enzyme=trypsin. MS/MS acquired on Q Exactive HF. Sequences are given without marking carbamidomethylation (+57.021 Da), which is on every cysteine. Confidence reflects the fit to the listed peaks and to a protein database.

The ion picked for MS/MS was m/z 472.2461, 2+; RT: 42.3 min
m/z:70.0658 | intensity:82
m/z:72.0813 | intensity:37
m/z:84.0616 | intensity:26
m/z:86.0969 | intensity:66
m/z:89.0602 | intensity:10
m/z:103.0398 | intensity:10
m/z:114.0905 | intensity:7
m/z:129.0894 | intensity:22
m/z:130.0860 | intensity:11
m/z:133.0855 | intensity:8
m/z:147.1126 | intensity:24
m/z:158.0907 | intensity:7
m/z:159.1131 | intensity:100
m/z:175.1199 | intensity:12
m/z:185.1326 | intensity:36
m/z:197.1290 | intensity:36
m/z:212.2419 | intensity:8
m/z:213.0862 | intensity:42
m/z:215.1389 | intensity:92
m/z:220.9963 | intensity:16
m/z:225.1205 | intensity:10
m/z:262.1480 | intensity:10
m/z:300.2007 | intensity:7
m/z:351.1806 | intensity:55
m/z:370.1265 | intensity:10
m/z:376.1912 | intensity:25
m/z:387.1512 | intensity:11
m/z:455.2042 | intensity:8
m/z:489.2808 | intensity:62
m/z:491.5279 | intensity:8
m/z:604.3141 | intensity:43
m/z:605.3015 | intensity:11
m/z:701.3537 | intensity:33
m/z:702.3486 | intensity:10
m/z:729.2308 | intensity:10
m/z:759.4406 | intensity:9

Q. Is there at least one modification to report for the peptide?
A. The answer is no.

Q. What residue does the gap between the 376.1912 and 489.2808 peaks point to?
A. Subtraction gives 113.0896, which matches the residue mass of leucine or isoleucine (L/I) (113.0841).

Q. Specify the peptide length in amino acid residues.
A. 8 residues long.

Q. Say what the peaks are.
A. 70.0658 (imm. P), 86.0969 (imm. L/I), 158.0907 (y1-NH3), 175.1199 (y1), 213.0862 (internal PD), 215.1389 (a2), 225.1205 (b2-H2O), 262.1480 (y2), 351.1806 (y6++), 376.1912 (y3), 455.2042 (b4), 489.2808 (y4), 604.3141 (y5), 701.3537 (y6)

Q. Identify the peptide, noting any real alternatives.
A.
  ELPDINSR (0.99)

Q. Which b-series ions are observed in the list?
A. b4.

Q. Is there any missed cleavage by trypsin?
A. None present.

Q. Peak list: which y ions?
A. y1, y2, y3, y4, y5 and y6.

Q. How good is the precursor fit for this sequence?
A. +0.6 ppm, based on a calculated m/z of 472.2458.